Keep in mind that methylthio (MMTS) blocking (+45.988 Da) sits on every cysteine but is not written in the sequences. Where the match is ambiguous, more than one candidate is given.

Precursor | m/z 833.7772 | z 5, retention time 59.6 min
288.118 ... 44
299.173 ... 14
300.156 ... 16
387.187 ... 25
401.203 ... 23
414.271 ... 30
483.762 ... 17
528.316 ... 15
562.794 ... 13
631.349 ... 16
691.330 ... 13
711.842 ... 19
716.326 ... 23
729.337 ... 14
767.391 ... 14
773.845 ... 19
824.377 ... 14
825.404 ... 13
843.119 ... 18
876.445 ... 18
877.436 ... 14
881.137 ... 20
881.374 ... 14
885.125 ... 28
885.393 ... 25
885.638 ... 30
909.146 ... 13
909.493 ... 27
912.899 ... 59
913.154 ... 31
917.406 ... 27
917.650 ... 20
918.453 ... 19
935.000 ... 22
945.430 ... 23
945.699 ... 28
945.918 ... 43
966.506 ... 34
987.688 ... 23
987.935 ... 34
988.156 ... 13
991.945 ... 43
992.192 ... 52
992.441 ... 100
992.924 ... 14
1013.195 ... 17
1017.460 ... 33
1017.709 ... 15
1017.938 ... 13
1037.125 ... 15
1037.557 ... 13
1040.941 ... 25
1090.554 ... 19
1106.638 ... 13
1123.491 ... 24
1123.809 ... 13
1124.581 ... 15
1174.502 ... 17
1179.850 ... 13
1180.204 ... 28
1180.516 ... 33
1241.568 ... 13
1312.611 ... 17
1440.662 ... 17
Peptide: VTGEIQGLEEGNHGFHIHEFGDNTN(deam)GCTSAGPHFNPLGK, 80%
Peak assignments: {"internal TGE": 288.118, "internal IQG": 299.173, "internal GEI": 300.156, "b4": 387.187, "internal TGEI": 401.203, "y4": 414.271, "y9 2+": 483.762, "y5": 528.316, "y11 2+": 562.794, "y14 2+": 716.326, "y15 2+": 773.845, "y16 2+": 824.377, "y17 2+": 881.374, "y8": 909.493, "y9": 966.506, "y29 3+": 1037.125, "y10": 1037.557, "y20 2+": 1040.941, "y11": 1124.581, "y33 3+": 1179.850}

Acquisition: The sample originates from Diaphorina citri. Protein digestion was performed with trypsin. MS instrument: Q Exactive.